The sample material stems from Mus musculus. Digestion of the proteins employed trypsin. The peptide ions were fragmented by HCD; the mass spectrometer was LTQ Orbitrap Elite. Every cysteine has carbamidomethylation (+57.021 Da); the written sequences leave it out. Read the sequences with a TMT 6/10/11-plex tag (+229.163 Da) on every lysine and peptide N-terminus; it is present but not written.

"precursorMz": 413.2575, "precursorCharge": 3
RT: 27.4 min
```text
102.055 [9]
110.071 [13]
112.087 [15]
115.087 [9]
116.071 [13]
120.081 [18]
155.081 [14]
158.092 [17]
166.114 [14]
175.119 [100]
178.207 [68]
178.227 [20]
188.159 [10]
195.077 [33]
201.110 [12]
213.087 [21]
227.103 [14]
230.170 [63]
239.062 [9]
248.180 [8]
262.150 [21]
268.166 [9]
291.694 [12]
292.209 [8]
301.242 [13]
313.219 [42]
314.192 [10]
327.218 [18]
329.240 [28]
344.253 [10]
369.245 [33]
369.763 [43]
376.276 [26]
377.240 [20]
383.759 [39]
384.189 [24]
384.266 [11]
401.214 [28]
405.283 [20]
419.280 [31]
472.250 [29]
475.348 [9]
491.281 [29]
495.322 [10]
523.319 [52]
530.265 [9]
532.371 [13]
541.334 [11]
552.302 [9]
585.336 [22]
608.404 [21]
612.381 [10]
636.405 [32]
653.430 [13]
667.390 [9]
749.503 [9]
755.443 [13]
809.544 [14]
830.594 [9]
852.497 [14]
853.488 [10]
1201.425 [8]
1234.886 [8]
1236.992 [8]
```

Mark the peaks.
y1 +R 175.119, y3 +PE 401.214, y3²⁺ 201.110, y4 +A 472.250, y5 +L 585.336, y7 +GL 755.443, y8 +P 852.497, b4 653.430, b4²⁺ 327.218, b5²⁺ +L 383.759, b6²⁺ +A 419.280, y1-NH3 158.092, y3-NH3 384.189, b3-NH3 523.319, b4-NH3 636.405, internal PGL 268.166, immonium E 102.055, immonium R-NH3 112.087, intact tag 230.170

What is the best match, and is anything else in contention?
RPGLLAPER
Assignment confidence: confident, 99%